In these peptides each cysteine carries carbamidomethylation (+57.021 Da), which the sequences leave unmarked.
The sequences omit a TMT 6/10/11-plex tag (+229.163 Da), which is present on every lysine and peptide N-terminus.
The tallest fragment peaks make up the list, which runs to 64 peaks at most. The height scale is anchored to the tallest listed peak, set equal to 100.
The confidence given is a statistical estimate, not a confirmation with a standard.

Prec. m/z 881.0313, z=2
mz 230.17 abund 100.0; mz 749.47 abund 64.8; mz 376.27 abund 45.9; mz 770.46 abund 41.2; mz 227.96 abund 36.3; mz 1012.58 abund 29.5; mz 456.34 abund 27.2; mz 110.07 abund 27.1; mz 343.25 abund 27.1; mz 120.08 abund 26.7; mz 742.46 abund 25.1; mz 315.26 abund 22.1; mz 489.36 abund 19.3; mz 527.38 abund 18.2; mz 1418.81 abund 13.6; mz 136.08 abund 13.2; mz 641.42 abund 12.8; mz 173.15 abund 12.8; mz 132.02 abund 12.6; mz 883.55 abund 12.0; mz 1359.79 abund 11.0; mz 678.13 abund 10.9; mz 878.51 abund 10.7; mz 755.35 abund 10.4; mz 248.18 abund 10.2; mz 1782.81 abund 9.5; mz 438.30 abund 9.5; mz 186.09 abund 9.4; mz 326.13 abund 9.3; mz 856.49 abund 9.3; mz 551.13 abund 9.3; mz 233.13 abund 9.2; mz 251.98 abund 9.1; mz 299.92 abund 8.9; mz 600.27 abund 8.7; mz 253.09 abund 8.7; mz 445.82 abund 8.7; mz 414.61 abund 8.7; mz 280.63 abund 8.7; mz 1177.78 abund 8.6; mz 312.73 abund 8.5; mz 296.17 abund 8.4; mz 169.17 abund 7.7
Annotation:
376.27,y1
489.36,y2
749.47,y4
878.51,y5
1418.81,y10
343.25,b1
456.34,b2
527.38,b3
641.42,b4
770.46,b5
883.55,b6
1012.58,b7
315.26,a1
742.46,a5
186.09,internal-AN
136.08,immonium Y
230.17,cleaved tag
Leading candidate: LLANELEPYIK
Confidence in the match: near certain, 99%
Alternative assignments: nothing close
Mods: only the fixed ones; Calculated mass: 1760.0490 Da; Explained intensity: 61%; Bonds covered: 9 of 10; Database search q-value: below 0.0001

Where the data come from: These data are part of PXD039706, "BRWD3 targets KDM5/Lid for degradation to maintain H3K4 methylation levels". Taxonomy: Drosophila melanogaster. Sample details: material: embryos; time: 18-24 h after egg laying; extract: anti-HA immunoprecipitation; mixed conditions: BRWD3-HA IP and Oregon-R control IP, 3 replicates each. Protease: trypsin. MS2 spectra: HCD, acquired on Orbitrap Fusion.